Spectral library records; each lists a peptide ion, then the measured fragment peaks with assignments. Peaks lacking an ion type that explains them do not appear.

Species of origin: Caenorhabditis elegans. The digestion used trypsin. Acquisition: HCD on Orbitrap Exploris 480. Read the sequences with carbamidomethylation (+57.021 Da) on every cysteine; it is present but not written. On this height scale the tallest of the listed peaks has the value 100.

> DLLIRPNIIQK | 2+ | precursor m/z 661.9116
129.1017,41 y1-H2O
130.0856,15 y1-NH3
147.1121,45 y1
201.1225,30 a2
229.1175,29 b2
257.1589,32 y2-H2O
258.1416,45 y2-NH3
275.1708,36 y2
342.2003,22 b3
388.2589,15 y3
468.2869,12 b8++
604.3929,20 y10++
611.3890,14 b5
653.3942,25 prec-NH3++
712.4399,9 y6
822.4847,23 b7
868.5300,15 y7
907.5694,32 a8
935.5580,84 b8
1020.6526,32 a9
1048.6461,100 b9
1094.7163,13 y9
1176.7002,44 b10
Confidence: 99%

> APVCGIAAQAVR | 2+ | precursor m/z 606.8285
141.1010,25 a2
158.0925,5 y1-NH3
169.0965,43 b2
169.1324,19 int(PV-CO)
175.1175,16 y1
197.1268,13 int(PV)
260.1035,6 int(VC)
268.1629,17 b3
357.1579,8 int(PVC)
428.1919,5 b4
544.3186,13 y5
571.3071,34 y11++
598.3028,9 b6
615.3560,32 y6
728.4283,9 y7
785.4586,57 y8
928.4512,6 y9-NH3
945.4866,100 y9
1044.5579,37 y10
Confidence: 99%

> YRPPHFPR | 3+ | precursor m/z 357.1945
120.0801,96 Imm-F
136.0749,39 Imm-Y
158.0919,8 y1-NH3
175.1180,77 y1
210.1229,5 y3++
254.1603,5 y2-H2O
255.1438,14 y2-NH3
272.1704,83 y2
278.6518,7 y4++
303.1423,48 b2-NH3
320.1690,57 b2
326.1700,36 b5++
351.5199,4 prec-NH3+++
375.7053,16 y6++
402.2115,7 y3-NH3
417.2221,41 b3
419.2383,100 y3
445.2435,7 y7-NH3++
453.7542,21 y7++
514.2756,6 b4
556.2991,34 y4
651.3306,27 b5
Confidence: 99%